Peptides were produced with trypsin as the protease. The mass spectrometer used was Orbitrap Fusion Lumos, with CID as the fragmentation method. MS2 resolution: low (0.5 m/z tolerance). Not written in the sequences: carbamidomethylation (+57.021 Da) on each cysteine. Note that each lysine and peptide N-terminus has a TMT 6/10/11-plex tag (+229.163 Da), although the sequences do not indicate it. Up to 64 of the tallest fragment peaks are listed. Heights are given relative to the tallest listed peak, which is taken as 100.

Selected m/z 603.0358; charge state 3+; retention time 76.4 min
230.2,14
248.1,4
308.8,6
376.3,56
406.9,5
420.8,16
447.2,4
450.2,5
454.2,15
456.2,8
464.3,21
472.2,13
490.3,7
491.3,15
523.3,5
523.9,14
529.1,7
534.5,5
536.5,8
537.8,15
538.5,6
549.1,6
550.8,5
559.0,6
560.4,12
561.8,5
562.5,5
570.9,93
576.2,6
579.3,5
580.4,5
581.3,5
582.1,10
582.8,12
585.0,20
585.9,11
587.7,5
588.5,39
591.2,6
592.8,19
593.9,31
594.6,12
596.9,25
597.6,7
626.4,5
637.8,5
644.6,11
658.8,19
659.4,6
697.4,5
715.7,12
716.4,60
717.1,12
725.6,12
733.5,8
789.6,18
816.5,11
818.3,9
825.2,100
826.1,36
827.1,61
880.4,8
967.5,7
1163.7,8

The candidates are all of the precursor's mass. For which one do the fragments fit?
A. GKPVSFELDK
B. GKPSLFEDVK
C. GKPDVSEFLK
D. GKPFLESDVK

Answer: A
Ion matches (b and y): 13 for A, 6 for B, 6 for C and 5 for D.

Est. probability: 99%
Explained peaks:
b9 2+	716.4
y1	376.3
b5 2+	464.3
b8 2+	658.8
b4 2+	420.8
y2	491.3
b6 2+	537.8
y8 2+	582.8
b2	644.6
y8	1163.7
y5	880.4
y4	733.5
y6	967.5
b2-H2O	626.4